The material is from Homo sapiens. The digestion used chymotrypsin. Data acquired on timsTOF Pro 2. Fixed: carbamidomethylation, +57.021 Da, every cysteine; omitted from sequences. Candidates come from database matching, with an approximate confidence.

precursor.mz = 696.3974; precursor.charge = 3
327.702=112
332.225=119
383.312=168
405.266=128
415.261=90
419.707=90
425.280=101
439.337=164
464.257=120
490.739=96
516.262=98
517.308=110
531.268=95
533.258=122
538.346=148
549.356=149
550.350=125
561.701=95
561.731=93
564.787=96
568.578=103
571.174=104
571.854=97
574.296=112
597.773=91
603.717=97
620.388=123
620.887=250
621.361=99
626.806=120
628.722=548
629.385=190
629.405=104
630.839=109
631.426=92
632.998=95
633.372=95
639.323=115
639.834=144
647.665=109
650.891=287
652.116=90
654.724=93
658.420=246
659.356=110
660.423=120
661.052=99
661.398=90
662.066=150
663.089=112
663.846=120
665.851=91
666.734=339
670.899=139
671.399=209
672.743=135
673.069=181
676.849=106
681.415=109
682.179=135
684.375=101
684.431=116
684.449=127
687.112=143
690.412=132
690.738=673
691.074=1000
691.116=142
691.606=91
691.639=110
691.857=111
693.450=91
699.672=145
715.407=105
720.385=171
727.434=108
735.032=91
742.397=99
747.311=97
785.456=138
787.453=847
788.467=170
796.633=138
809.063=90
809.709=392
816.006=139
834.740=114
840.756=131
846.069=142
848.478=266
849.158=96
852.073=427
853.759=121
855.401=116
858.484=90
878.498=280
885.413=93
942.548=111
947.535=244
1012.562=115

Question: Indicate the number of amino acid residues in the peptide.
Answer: 17 residues long.

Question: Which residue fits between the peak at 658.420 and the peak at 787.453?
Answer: The two peaks differ by 129.033; this matches glutamate (E), residue mass 129.043.

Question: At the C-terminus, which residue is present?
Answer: Alanine, i.e. A.

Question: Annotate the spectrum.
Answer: [(538.346, "y9++"), (574.296, "y5-NH3"), (620.388, "b10++"), (650.891, "y11++"), (658.420, "b5"), (684.431, "b11++"), (690.412, "precursor-H2O+++"), (690.738, "precursor-NH3+++"), (691.074, "precursor-NH3+++ isotope"), (715.407, "y12++"), (720.385, "y6"), (787.453, "b6"), (788.467, "b6 isotope"), (848.478, "y7"), (878.498, "b14++"), (942.548, "b15++"), (947.535, "y8"), (1012.562, "b8")]

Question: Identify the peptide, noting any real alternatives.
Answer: RLIQFEPQKVKEKMKNA (confidence 0.99)

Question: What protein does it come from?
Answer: Recoverin (RCVRN, P35243), residues 184 to 200.

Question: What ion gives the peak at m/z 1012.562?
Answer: Peak at m/z 1012.562, assigned b8: the first 8 residues (RLIQFEPQ), charge 1+.

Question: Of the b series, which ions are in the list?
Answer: b5, b6, b8, b10, b11, b14 and b15.